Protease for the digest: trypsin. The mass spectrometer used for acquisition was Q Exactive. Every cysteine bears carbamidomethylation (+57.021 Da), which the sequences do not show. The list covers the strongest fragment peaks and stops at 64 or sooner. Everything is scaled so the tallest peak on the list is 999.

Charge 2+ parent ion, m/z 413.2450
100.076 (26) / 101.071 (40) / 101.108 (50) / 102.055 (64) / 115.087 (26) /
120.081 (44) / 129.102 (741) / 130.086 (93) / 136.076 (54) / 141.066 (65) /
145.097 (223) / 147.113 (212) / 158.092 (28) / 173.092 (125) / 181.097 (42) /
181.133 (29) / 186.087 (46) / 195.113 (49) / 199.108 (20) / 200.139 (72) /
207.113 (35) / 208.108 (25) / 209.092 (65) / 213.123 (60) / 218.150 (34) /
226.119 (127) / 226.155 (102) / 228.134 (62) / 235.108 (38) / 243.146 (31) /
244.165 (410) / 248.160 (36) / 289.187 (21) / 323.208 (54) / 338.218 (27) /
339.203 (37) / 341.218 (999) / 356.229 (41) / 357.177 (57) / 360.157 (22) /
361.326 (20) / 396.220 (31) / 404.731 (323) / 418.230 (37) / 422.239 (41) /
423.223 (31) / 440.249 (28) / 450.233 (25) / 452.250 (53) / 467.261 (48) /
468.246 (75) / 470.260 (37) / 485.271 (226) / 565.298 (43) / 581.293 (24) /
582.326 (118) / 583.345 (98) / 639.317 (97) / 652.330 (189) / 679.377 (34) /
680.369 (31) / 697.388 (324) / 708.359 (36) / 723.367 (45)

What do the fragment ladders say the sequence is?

The precursor appears at m/z 413.2450 with charge 2+; its neutral mass is 824.475 Da.

y series, C-terminal residue first, counted from water plus a proton (19.018):
y1 147.113: +128.095 = K
y2 244.165: +97.052 = P
y3 341.218: +97.053 = P
y4 470.260: +129.042 = E
y5 583.345: +113.085 = L/I
y6 697.388: +114.043 = N
From the last y ion to the whole peptide (MH+): 128.09 = K

The b-ion series, read from the N-terminus, with a start of 1.007 (one proton):
b2 243.146: +242.139 = a gap (could be E + L/I, or K + N, in either order)
b3 356.229: +113.083 = L/I
b4 485.271: +129.042 = E
b5 582.326: +97.055 = P
b6 679.377: +97.051 = P
MH+ minus water minus the last b ion: 128.10 = K

It matches KNLEPPK, which is 824.476 Da by calculation. Caveat: nothing in these steps tells L from I.

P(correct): 99%
Fragment assignments:
y1 147.11
y2 244.17
y3 341.22
y4 470.26
y5 583.35
y6 697.39
b2 243.15
b3 356.23
b4 485.27
b5 582.33
b6 679.38
y1-18 129.10
y1-17 130.09
y2-18 226.16
y3-18 323.21
y4-18 452.25
b2-17 226.12
b3-18 338.22
b3-17 339.20
b4-18 467.26
b4-17 468.25
b5-17 565.30
a1 101.11
prec-17^2 404.73
internal-PP 195.11
internal-NL-28 200.14
internal-NL 228.13
internal-NLE 357.18
immonium E 102.06